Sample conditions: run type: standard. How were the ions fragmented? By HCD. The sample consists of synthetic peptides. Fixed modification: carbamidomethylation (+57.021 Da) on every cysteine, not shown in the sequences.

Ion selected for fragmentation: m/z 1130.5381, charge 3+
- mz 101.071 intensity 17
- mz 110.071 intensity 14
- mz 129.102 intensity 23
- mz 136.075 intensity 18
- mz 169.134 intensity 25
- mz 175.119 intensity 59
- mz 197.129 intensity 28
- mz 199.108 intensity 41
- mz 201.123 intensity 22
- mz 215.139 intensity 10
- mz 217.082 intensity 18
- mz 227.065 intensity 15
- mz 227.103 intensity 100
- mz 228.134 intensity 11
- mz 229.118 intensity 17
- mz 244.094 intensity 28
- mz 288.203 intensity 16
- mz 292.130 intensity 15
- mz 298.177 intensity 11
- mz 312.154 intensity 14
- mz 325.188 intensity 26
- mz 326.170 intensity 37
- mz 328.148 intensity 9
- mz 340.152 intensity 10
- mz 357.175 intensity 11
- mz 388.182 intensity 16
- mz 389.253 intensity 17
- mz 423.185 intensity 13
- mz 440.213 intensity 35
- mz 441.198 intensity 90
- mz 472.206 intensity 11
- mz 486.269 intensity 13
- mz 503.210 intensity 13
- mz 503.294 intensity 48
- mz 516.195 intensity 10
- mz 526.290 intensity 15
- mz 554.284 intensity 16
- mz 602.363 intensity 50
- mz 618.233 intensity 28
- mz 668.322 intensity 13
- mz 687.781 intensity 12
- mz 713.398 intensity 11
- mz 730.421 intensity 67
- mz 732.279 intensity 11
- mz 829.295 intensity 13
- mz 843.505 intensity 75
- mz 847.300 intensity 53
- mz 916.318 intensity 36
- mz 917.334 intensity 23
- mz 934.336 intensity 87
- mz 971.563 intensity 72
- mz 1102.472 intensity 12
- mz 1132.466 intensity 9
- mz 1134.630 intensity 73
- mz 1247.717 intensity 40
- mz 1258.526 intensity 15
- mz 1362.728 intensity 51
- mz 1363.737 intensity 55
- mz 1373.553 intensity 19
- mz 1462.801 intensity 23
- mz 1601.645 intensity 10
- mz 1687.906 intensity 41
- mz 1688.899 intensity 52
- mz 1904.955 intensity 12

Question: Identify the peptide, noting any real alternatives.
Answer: KGSDDDGGDSPVQDIDTPEVDLYQLQVNTLR
Confidence in the match: secure, 99%

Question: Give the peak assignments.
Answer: 101.071 immonium Q; 136.075 immonium Y; 169.134 internal-PV-CO; 175.119 y1; 197.129 internal-PV; 199.108 internal-TP; 201.123 internal-DI-CO; 215.139 internal-TL; 217.082 internal-DT; 227.103 internal-PE; 228.134 internal-VQ; 229.118 internal-DI; 244.094 internal-QD; 288.203 y2; 292.130 internal-YQ; 325.188 internal-PVQ; 326.170 internal-PEV; 328.148 internal-TPE; 357.175 internal-QDI; 388.182 b4; 389.253 y3; 440.213 internal-PVQD; 441.198 internal-PEVD; 472.206 internal-QDID; 486.269 y4-NH3; 503.210 b5; 503.294 y4; 516.195 b11++; 554.284 internal-PEVDL; 602.363 y5; 618.233 b6; 668.322 internal-PVQDID; 713.398 y6-NH3; 730.421 y6; 732.279 b8; 829.295 b9-H2O; 843.505 y7; 847.300 b9; 916.318 b10-H2O; 934.336 b10; 971.563 y8; 1134.630 y9; 1247.717 y10; 1258.526 b13; 1362.728 y11; 1363.737 y11 isotope; 1373.553 b14; 1601.645 b16; 1687.906 y14; 1688.899 y14 isotope

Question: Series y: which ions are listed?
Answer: y1, y2, y3, y4, y5, y6, y7, y8, y9, y10, y11 and y14.

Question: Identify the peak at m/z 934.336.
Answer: The peak at m/z 934.336 is assigned to b10, which represents the first 10 residues (KGSDDDGGDS), charge 1+.

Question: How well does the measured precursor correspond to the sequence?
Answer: Referenced to the computed m/z of 1130.5375, the error is +0.5 ppm.